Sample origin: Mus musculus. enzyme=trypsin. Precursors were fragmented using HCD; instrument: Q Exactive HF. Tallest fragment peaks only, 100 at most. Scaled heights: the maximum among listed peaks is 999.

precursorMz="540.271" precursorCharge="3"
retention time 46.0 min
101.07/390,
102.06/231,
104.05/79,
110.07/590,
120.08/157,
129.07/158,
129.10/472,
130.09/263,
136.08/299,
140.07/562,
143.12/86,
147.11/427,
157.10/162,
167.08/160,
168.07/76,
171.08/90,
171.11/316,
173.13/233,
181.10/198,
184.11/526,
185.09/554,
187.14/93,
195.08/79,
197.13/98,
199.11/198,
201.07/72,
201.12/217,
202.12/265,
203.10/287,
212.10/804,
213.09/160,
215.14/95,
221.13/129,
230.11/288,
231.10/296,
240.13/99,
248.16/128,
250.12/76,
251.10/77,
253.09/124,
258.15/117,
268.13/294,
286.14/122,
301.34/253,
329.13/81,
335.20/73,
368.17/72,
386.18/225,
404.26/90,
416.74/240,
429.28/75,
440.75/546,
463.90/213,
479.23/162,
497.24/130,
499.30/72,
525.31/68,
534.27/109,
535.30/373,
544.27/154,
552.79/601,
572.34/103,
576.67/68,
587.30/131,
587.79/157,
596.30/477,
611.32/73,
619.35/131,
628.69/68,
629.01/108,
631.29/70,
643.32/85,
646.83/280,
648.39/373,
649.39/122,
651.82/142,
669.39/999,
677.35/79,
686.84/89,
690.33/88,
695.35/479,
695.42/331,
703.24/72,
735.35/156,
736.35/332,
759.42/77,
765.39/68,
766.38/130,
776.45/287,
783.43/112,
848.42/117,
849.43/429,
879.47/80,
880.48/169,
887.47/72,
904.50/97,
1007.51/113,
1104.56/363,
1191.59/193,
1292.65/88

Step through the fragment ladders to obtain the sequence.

A precursor at m/z 540.271 with charge 3+ means a neutral mass of 1617.791 Da.

The y ions, taken from the C-terminus, build up from water plus a proton (19.018):
y1 147.11: +128.09 = K
y2 248.16: +101.05 = T
y3 404.26: +156.10 = R
y4 535.30: +131.04 = M
y5 648.39: +113.09 = L/I
y6 776.45: +128.06 = Q
y7 904.50: +128.05 = Q
y8 1007.51: +103.01 = C
y9 1104.56: +97.05 = P
y10 1191.59: +87.03 = S
y11 1292.65: +101.06 = T
Subtract the last y ion from the whole peptide (MH+): 326.15 = a gap (residues unknown)

Putting the steps together: {326.15}TSPCQQLMRTK. This is not a full sequence. L = Leu or Ile.

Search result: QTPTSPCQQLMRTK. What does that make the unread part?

- QTP: calculated 326.159, observed 326.15
Total: 1617.797 Da calculated, 1617.791 Da from the precursor.

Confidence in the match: 0.99
Peak assignments:
m/z 101.07: a1
m/z 104.05: imm M
m/z 129.10: y1-H2O
m/z 130.09: y1-NH3
m/z 147.11: y1
m/z 202.12: a2
m/z 212.10: b2-H2O
m/z 213.09: b2-NH3
m/z 230.11: b2
m/z 248.16: y2
m/z 268.13: int PTS-H2O
m/z 286.14: int PTS
m/z 329.13: int PCQ
m/z 404.26: y3
m/z 463.90: y12^3
m/z 497.24: b5-H2O
m/z 534.27: precursor-H2O^3
m/z 535.30: y4
m/z 544.27: y9-NH3^2
m/z 552.79: y9^2
m/z 587.30: y10-H2O^2
m/z 587.79: y10-NH3^2
m/z 596.30: y10^2
m/z 646.83: y11^2
m/z 648.39: y5
m/z 686.84: y12-NH3^2
m/z 695.35: y12^2
m/z 759.42: y6-NH3
m/z 776.45: y6
m/z 887.47: y7-NH3
m/z 904.50: y7
m/z 1007.51: y8
m/z 1104.56: y9
m/z 1191.59: y10
m/z 1292.65: y11